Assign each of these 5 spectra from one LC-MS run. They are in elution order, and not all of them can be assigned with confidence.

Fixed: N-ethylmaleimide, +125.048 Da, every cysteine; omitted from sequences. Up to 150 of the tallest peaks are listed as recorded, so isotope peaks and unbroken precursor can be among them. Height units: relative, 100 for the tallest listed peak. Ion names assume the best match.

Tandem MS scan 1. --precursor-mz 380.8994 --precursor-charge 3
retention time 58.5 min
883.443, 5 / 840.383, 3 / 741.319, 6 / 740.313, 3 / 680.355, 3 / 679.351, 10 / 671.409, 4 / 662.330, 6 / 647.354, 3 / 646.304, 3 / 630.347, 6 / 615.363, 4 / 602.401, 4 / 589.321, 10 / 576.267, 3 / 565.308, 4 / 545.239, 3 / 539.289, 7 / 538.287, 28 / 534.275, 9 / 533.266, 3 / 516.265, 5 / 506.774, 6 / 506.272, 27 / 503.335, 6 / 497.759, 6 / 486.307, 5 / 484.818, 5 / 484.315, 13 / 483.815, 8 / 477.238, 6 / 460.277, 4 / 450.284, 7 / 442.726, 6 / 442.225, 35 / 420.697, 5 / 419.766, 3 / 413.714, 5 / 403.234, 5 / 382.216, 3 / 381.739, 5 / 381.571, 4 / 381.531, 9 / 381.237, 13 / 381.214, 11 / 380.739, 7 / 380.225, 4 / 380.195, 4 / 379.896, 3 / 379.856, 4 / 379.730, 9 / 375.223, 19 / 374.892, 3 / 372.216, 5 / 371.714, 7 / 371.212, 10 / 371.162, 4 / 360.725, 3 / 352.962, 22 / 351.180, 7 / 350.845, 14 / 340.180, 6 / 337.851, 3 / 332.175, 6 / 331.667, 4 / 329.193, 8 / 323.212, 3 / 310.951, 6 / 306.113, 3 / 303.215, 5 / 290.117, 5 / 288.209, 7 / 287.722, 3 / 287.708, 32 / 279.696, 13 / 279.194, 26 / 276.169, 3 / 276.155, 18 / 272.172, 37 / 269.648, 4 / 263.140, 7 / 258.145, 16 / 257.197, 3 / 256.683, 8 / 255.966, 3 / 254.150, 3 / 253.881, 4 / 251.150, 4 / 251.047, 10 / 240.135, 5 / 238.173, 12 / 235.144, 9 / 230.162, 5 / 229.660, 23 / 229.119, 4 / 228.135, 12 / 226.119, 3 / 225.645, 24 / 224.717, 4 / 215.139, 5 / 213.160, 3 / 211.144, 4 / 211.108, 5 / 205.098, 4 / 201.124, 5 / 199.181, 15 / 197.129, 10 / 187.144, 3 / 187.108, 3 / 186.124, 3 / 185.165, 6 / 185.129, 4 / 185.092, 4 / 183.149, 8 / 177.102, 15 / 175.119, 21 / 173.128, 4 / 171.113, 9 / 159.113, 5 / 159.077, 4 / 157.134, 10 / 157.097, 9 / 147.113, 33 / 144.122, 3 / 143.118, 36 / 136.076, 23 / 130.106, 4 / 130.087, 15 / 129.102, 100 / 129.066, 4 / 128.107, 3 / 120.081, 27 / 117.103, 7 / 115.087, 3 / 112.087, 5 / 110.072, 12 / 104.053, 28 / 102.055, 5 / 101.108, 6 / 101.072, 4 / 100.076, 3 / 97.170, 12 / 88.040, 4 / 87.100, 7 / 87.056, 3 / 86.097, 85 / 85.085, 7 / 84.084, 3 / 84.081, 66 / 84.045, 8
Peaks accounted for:
147.113: y1+
276.155: y2+
375.223: y3+
538.287: y4+
269.648: y4++
257.197: b2+
129.102: b2++
503.335: b4+
602.401: b5+
130.087: y1-NH3+
258.145: y2-H2O+
486.307: b4-NH3+
101.108: a1+
374.892: prec-NH3+++
84.045: immonium E-H2O
84.081: immonium K-NH3
102.055: immonium E
120.081: immonium F
136.076: immonium Y
85.085: immonium K-NH3 isotope
539.289: y4+ isotope
Leading candidate: KKFVVYVEK picked at isotope +1, 99%
Formula: C56H90N12O13; Theoretical neutral mass: 1138.6750 Da; Residues whose order the peaks leave open: F3-V4

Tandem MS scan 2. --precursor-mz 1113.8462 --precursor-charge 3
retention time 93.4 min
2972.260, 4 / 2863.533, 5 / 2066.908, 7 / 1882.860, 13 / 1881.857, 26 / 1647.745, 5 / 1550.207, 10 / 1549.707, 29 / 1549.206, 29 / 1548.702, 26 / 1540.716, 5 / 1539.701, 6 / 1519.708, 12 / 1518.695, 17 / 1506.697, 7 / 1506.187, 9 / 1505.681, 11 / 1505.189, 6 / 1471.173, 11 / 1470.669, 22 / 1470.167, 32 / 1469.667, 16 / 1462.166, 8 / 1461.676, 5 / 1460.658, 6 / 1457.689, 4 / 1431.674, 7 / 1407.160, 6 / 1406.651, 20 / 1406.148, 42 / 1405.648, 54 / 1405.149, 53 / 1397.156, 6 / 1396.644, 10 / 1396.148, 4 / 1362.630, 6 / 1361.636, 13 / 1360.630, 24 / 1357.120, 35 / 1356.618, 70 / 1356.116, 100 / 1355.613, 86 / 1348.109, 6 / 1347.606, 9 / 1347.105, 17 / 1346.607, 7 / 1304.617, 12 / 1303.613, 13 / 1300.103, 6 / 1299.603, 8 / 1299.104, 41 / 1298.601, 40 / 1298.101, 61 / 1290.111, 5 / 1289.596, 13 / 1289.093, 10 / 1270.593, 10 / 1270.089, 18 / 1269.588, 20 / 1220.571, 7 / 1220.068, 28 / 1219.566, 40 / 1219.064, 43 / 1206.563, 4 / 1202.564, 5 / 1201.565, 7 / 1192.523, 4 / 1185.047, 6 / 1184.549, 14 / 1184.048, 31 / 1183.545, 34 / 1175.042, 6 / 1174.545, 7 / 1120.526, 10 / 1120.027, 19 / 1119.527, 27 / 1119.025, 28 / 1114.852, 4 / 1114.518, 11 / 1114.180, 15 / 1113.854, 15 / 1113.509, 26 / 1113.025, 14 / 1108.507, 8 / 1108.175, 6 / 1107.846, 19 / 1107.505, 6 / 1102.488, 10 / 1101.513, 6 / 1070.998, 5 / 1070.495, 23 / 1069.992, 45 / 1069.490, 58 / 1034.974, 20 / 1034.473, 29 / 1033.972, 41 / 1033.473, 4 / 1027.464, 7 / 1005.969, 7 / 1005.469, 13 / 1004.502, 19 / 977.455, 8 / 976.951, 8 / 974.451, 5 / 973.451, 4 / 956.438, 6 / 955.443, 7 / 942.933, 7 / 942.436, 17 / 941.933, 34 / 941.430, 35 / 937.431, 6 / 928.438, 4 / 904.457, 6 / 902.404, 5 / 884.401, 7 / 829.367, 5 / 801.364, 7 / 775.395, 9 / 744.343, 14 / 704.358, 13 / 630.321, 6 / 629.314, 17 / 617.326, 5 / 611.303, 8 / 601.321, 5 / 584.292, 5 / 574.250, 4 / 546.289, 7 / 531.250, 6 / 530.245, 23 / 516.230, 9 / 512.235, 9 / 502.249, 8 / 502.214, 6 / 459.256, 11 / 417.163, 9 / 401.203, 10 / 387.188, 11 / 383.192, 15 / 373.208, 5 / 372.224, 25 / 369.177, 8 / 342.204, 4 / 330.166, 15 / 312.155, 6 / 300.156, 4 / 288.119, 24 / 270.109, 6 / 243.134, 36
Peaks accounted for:
372.224: y3+
459.256: y4+
546.289: y5+
617.326: y6+
704.358: y7+
775.395: y8+
1004.502: y11+
1206.563: y13+
1303.613: y14+
1360.630: y15+
1431.674: y16+
1518.695: y17+
1647.745: y18+
1881.857: y20+
941.430: y20++
976.951: y21++
1005.469: y22++
1033.972: y23++
1069.490: y24++
1119.025: y25++
1183.545: y26++
1219.064: y27++
1269.588: y28++
1298.101: y29++
1355.613: y30++
1405.149: y31++
1469.667: y32++
1505.189: y33++
1548.702: y34++
243.134: b2+
330.166: b3+
401.203: b4+
530.245: b5+
629.314: b6+
744.343: b7+
801.364: b8+
902.404: b9+
973.451: b10+
1102.488: b11+
1201.565: b12+
1457.689: b16+
1101.513: y12-H2O+
1174.545: y26-H2O++
1289.093: y29-H2O++
1346.607: y30-H2O++
1347.105: y30-NH3++
1396.148: y31-H2O++
1396.644: y31-NH3++
1460.658: y32-H2O++
1539.701: y34-H2O++
312.155: b3-H2O+
383.192: b4-H2O+
512.235: b5-H2O+
611.303: b6-H2O+
884.401: b9-H2O+
955.443: b10-H2O+
373.208: a4+
502.249: a5+
601.321: a6+
1107.505: prec-H2O+++
1107.846: prec-NH3+++
1113.509: prec+++
270.109: int. ESA-H2O
288.119: int. ESA
300.156: int. AEV
387.188: int. SAEV
417.163: int. ESAE
531.250: b5+ isotope
630.321: b6+ isotope
941.933: y20++ isotope
942.436: y20++ 2nd isotope
942.933: y20++ 3rd isotope
956.438: b10-H2O+ isotope
974.451: b10+ isotope
977.455: y21++ isotope
1005.969: y22++ isotope
1034.473: y23++ isotope
1034.974: y23++ 2nd isotope
1069.992: y24++ isotope
1070.495: y24++ 2nd isotope
1070.998: y24++ 3rd isotope
1108.175: prec-NH3+++ isotope
1108.507: prec-NH3+++ 2nd isotope
1119.527: y25++ isotope
1120.027: y25++ 2nd isotope
1120.526: y25++ 3rd isotope
1175.042: y26-H2O++ isotope
1184.048: y26++ isotope
1184.549: y26++ 2nd isotope
1185.047: y26++ 3rd isotope
1202.564: b12+ isotope
1219.566: y27++ isotope
1220.068: y27++ 2nd isotope
1220.571: y27++ 3rd isotope
1270.089: y28++ isotope
1270.593: y28++ 2nd isotope
1289.596: y29-H2O++ isotope
1298.601: y29++ isotope
1299.104: y29++ 2nd isotope
1299.603: y29++ 3rd isotope
1304.617: y14+ isotope
1347.606: y30-NH3++ isotope
1348.109: y30-NH3++ 2nd isotope
1356.116: y30++ isotope
1356.618: y30++ 2nd isotope
1357.120: y30++ 3rd isotope
1361.636: y15+ isotope
1362.630: y15+ 2nd isotope
1397.156: y31-NH3++ isotope
1405.648: y31++ isotope
1406.148: y31++ 2nd isotope
1406.651: y31++ 3rd isotope
1470.167: y32++ isotope
1470.669: y32++ 2nd isotope
1471.173: y32++ 3rd isotope
1505.681: y33++ isotope
1506.187: y33++ 2nd isotope
1506.697: y33++ 3rd isotope
1519.708: y17+ isotope
1549.206: y34++ isotope
1549.707: y34++ 2nd isotope
1550.207: y34++ 3rd isotope
1882.860: y20+ isotope
Leading candidate: LESAEVDGTAEVAGGAPHESAGPSDTGAASASSPQK picked at isotope +1, 99%
Formula: C136H216N40O58; Theoretical neutral mass: 3337.5182 Da; Residues whose order the peaks leave open: L1-E2, P17-H18, S24-D25, T26-A28, P34-K36

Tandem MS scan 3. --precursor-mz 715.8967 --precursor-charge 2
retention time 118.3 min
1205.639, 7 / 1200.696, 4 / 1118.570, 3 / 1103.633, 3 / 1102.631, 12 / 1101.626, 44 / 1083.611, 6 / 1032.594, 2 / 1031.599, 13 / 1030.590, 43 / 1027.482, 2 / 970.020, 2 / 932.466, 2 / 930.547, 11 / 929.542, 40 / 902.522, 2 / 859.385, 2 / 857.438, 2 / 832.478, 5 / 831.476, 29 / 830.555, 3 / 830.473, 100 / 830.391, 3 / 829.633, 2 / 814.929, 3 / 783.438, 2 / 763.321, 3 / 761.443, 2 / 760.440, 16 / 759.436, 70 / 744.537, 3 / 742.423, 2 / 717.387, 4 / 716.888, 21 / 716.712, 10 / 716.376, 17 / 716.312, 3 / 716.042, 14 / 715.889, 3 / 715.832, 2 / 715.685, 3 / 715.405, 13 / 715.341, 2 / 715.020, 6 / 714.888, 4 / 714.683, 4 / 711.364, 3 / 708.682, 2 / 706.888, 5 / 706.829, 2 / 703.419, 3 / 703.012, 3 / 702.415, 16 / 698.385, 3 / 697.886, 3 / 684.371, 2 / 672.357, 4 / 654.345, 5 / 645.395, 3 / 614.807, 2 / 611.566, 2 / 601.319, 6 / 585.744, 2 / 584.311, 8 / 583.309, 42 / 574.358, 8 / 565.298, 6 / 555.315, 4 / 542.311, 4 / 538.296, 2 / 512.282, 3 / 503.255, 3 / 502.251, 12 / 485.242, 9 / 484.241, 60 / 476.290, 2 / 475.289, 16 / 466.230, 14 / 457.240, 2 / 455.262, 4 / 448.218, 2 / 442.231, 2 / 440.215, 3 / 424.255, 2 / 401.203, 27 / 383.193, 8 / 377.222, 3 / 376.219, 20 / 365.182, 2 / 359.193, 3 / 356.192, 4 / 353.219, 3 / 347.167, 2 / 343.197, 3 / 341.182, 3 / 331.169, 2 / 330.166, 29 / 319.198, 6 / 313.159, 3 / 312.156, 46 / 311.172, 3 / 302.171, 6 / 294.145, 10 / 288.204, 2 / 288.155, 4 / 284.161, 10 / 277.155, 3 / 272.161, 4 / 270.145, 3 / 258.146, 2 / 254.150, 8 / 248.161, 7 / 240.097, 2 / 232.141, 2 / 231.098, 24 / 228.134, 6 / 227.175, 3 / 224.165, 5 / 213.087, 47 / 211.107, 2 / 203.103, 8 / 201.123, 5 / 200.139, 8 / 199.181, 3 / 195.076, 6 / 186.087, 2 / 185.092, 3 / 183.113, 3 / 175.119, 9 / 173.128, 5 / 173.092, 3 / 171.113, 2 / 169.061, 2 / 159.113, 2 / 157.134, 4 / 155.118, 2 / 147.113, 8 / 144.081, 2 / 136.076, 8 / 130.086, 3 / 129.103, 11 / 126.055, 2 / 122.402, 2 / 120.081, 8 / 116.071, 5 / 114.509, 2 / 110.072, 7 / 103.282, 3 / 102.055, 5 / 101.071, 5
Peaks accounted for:
147.113: y1+
248.161: y2+
319.198: y3+
376.219: y4+
475.289: y5+
574.358: y6+
645.395: y7+
702.415: y8+
759.436: y9+
830.473: y10+
929.542: y11+
1030.590: y12+
1101.626: y13+
1200.696: y14+
231.098: b2+
330.166: b3+
401.203: b4+
502.251: b5+
601.319: b6+
672.357: b7+
857.438: b10+
129.103: y1-H2O+
130.086: y1-NH3+
359.193: y4-NH3+
343.197: y8-NH3++
1083.611: y13-H2O+
542.311: y13-H2O++
213.087: b2-H2O+
312.156: b3-H2O+
383.193: b4-H2O+
484.241: b5-H2O+
583.309: b6-H2O+
654.345: b7-H2O+
711.364: b8-H2O+
116.071: a1+
203.103: a2+
302.171: a3+
706.888: prec-H2O++
171.113: int. VA
173.092: int. AT
173.128: int. TV-CO
183.113: int. TV-H2O
186.087: int. AGG
201.123: int. TV
228.134: int. VAG
254.150: int. VAT-H2O
258.146: int. SVA
272.161: int. VAT
313.159: b3-H2O+ isotope
331.169: b3+ isotope
377.222: y4+ isotope
476.290: y5+ isotope
485.242: b5-H2O+ isotope
503.255: b5+ isotope
584.311: b6-H2O+ isotope
703.419: y8+ isotope
760.440: y9+ isotope
761.443: y9+ 2nd isotope
831.476: y10+ isotope
832.478: y10+ 2nd isotope
930.547: y11+ isotope
1031.599: y12+ isotope
1032.594: y12+ 2nd isotope
1102.631: y13+ isotope
1103.633: y13+ 2nd isotope
Leading candidate: (ac)-TSVATVAGGAVVGATK, 85%
Formula: C61H107N17O22; Theoretical neutral mass: 1429.7777 Da; Residues whose order the peaks leave open: T1-S2

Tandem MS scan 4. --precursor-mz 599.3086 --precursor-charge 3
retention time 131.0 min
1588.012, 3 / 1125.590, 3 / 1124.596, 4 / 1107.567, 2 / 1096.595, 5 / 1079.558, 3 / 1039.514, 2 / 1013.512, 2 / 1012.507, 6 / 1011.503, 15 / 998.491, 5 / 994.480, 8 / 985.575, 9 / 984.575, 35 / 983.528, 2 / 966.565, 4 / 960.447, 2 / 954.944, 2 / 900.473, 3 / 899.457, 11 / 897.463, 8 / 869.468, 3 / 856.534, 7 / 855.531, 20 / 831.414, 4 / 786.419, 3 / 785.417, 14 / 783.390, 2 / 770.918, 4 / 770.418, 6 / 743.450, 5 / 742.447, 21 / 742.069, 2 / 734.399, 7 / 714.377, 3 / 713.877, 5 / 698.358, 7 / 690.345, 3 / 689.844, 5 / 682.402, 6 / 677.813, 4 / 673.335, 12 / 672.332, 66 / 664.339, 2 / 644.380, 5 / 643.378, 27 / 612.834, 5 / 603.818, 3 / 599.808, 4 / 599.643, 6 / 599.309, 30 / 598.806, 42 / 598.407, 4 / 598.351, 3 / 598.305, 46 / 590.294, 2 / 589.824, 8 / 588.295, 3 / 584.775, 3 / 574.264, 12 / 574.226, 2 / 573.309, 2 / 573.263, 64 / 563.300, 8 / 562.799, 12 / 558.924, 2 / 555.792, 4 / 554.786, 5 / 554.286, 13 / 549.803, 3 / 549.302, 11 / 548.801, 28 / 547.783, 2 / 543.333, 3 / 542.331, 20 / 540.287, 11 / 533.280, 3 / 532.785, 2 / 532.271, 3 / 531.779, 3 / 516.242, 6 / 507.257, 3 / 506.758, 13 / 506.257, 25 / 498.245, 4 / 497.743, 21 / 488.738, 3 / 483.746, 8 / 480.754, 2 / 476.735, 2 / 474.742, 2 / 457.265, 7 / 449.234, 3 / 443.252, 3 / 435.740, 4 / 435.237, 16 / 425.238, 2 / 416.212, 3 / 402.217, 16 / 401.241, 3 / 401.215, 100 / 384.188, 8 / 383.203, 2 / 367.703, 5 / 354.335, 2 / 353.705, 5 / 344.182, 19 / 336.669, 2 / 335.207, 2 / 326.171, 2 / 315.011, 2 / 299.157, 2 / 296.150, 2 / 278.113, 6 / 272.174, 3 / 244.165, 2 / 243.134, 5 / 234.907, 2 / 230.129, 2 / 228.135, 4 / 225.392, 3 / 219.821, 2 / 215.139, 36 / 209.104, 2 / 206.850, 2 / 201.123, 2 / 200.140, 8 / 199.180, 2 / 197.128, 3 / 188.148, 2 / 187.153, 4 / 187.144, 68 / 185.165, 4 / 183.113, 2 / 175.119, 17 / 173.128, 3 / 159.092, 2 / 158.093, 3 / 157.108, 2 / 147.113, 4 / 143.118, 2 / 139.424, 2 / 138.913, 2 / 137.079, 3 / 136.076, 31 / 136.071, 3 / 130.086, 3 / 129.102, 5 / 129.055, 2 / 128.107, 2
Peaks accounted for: no ion series assigned
Leading candidate: none found

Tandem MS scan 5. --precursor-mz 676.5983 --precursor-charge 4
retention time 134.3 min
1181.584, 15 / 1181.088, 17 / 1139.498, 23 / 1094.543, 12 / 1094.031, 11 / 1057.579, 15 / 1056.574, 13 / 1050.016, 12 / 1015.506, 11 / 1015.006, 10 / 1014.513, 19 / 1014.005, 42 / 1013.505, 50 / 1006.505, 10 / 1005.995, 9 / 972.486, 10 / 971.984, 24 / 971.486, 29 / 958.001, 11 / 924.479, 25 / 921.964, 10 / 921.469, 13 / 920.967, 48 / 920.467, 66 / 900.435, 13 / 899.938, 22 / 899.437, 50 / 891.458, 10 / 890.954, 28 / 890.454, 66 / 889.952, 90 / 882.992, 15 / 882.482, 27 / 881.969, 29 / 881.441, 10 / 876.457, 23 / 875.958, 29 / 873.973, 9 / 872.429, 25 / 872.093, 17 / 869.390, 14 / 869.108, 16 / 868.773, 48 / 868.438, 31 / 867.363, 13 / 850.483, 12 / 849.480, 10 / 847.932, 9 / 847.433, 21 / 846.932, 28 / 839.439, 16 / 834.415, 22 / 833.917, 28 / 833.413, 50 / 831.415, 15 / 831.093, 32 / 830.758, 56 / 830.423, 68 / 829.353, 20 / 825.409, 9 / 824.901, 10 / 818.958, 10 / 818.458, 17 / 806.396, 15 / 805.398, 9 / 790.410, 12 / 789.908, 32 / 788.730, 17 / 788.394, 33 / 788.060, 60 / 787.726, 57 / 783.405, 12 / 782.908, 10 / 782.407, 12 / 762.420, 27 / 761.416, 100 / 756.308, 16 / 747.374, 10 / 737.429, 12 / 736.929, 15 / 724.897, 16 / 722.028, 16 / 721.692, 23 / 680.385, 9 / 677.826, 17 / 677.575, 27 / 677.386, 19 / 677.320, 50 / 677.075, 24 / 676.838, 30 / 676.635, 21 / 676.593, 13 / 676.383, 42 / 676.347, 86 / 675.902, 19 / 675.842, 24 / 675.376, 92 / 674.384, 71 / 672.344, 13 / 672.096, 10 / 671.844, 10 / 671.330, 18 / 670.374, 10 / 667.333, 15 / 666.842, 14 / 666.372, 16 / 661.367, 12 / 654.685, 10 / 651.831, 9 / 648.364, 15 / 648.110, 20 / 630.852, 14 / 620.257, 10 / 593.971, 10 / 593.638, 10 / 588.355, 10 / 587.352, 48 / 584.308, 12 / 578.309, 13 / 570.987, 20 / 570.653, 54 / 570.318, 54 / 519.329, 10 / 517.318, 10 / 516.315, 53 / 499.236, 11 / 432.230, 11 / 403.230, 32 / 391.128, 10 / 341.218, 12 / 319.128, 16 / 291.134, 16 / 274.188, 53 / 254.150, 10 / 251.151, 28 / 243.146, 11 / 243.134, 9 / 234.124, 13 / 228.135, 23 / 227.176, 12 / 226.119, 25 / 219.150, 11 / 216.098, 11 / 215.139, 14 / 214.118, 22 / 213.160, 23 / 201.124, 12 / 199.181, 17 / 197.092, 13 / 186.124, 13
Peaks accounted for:
274.188: y2+
403.230: y3+
516.315: y4+
587.352: y5+
674.384: y6+
761.416: y7+
924.479: y8+
724.897: y13++
782.407: y14++
846.932: y15++
920.467: y16++
1013.505: y17++
721.692: y18+++
1181.088: y20++
787.726: y20+++
830.423: y21+++
868.438: y22+++
214.118: b2+
432.230: b7++
833.413: b14++
889.952: b15++
593.638: b15+++
971.486: b16++
1094.031: b19++
197.092: b2-NH3+
747.374: b12-H2O++
824.901: b14-NH3++
881.441: b15-NH3++
1005.995: b17-H2O++
186.124: a2+
671.844: prec-H2O++++
672.096: prec-NH3++++
676.347: prec++++
215.139: int. IE-CO
243.134: int. IE
243.146: int. NK
517.318: y4+ isotope
588.355: y5+ isotope
593.971: b15+++ isotope
672.344: prec-NH3++++ isotope
676.593: prec++++ isotope
676.838: prec++++ 2nd isotope
722.028: y18+++ isotope
762.420: y7+ isotope
782.908: y14++ isotope
783.405: y14++ 2nd isotope
788.060: y20+++ isotope
788.394: y20+++ 2nd isotope
788.730: y20+++ 3rd isotope
825.409: b14-NH3++ isotope
830.758: y21+++ isotope
831.093: y21+++ 2nd isotope
833.917: b14++ isotope
834.415: b14++ 2nd isotope
847.433: y15++ isotope
847.932: y15++ 2nd isotope
868.773: y22+++ isotope
869.108: y22+++ 2nd isotope
890.454: b15++ isotope
890.954: b15++ 2nd isotope
891.458: b15++ 3rd isotope
920.967: y16++ isotope
921.469: y16++ 2nd isotope
921.964: y16++ 3rd isotope
971.984: b16++ isotope
972.486: b16++ 2nd isotope
1006.505: b17-H2O++ isotope
1014.005: y17++ isotope
1014.513: y17++ 2nd isotope
1015.006: y17++ 3rd isotope
1181.584: y20++ isotope
Leading candidate: VNKPTHWFEDRTPGIYSSAIEVR picked at isotope +1, 99%
Formula: C122H184N34O36; Theoretical neutral mass: 2701.3612 Da; Residues whose order the peaks leave open: P4-T5, R11-G14, V22-R23

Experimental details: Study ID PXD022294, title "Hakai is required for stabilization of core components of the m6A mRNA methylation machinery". The specimen is from Drosophila melanogaster. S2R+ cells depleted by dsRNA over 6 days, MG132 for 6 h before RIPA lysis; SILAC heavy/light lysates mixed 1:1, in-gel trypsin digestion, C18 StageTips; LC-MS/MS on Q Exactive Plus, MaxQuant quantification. Sample conditions: strain: S2R+; material: cells; genotype: control knockdown (lacZ dsRNA). Protease for the digest: trypsin. Spectra were recorded on Q Exactive Plus using HCD fragmentation.